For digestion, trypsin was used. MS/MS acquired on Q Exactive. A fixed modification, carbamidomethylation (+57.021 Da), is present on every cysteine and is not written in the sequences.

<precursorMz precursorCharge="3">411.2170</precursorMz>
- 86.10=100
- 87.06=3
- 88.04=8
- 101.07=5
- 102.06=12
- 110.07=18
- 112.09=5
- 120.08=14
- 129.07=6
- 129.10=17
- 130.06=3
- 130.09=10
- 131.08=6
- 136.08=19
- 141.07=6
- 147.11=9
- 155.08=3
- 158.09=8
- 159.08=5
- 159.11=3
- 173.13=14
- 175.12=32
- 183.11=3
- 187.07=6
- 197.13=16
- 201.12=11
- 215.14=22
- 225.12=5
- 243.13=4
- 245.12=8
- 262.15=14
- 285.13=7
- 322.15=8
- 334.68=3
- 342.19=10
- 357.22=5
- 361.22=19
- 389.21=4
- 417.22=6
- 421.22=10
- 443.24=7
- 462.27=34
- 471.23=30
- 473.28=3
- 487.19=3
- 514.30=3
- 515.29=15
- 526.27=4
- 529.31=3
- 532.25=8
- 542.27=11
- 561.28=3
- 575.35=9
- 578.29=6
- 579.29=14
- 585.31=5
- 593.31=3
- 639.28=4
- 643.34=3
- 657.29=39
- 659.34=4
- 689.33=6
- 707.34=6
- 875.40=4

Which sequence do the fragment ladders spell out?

Precursor neutral mass is 1230.629 Da (m/z 411.2170, charge state 3+).

Start at 19.018 (water plus a proton) and follow the y series from the C-terminus:
y1 175.12: +156.10 = R
y2 262.15: +87.03 = S
y3 361.22: +99.07 = V
y4 462.27: +101.05 = T
y5 575.35: +113.08 = L/I
Between the last y ion and the whole peptide (MH+): 656.29 = an unassigned stretch

b series, read from the N-terminus, beginning at a proton (1.007):
b? 342.19: +341.18 = an unassigned stretch
b? 471.23: +129.04 = E
b? 542.27: +71.04 = A
b? 657.29: +115.02 = D

These singly charged ions give only part of the sequence: [gap 341.18]EADLTVSR. Each L may be isoleucine.

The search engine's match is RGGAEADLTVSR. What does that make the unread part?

341.18 = RGGA (calculated 341.181)
Calculated mass 1230.632 Da; observed 1230.629 Da.

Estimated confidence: secure, 99%
What each peak is: [(175.12, "y1"), (262.15, "y2"), (361.22, "y3"), (462.27, "y4"), (575.35, "y5"), (342.19, "b4"), (471.23, "b5"), (542.27, "b6"), (657.29, "b7"), (158.09, "y1-NH3"), (245.12, "y2-NH3"), (639.28, "b7-H2O"), (443.24, "a5"), (101.07, "int. GA-CO"), (129.07, "int. GA"), (159.08, "int. AD-CO"), (173.13, "int. TV-CO"), (183.11, "int. TV-H2O"), (187.07, "int. AD"), (197.13, "int. LT-H2O"), (201.12, "int. TV"), (215.14, "int. LT"), (86.10, "immonium L/I"), (88.04, "immonium D"), (102.06, "immonium E"), (112.09, "immonium R-NH3")]